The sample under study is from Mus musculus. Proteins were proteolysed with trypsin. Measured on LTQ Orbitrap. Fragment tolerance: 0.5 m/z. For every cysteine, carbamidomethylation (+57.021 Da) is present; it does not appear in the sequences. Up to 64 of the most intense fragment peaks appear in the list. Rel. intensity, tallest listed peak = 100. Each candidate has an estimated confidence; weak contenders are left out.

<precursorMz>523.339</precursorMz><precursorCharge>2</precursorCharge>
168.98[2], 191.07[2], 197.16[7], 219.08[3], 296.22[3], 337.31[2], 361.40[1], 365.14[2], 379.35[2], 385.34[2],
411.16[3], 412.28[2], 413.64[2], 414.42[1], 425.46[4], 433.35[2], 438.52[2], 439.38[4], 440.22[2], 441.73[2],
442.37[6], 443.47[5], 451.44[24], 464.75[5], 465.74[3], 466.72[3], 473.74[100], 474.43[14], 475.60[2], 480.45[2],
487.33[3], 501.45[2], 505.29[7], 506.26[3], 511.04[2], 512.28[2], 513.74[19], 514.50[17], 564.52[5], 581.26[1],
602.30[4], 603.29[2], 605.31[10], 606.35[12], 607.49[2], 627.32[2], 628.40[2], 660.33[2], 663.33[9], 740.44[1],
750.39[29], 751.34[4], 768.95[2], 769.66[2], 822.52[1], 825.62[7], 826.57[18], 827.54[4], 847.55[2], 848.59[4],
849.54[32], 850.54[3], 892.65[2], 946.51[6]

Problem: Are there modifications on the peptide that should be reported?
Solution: Yep: a heavy SILAC label on K10.

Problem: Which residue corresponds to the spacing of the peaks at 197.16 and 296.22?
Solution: The gap equals 99.06 and corresponds to valine (V), which has a residue mass of 99.07.

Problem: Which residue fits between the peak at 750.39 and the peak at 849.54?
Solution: Gap: 99.15 | Match: valine (V) | Residue mass: 99.07

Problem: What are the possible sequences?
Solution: {"VPVSVNLLAK(+6.02)": "99%"}

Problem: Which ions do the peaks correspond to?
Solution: 168.98 a(2); 197.16 b(2); 296.22 b(3); 337.31 y(3); 473.74 y(9)++; 564.52 y(5); 663.33 y(6); 750.39 y(7); 751.34 y(7) isotope; 849.54 y(8); 850.54 y(8) isotope; 946.51 y(9)

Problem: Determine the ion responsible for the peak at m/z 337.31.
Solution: mz=337.31; ion=y(3); description=the last 3 residues (LAK), charge 1+

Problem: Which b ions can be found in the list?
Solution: b2 and b3.

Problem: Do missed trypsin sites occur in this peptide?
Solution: Count: 0.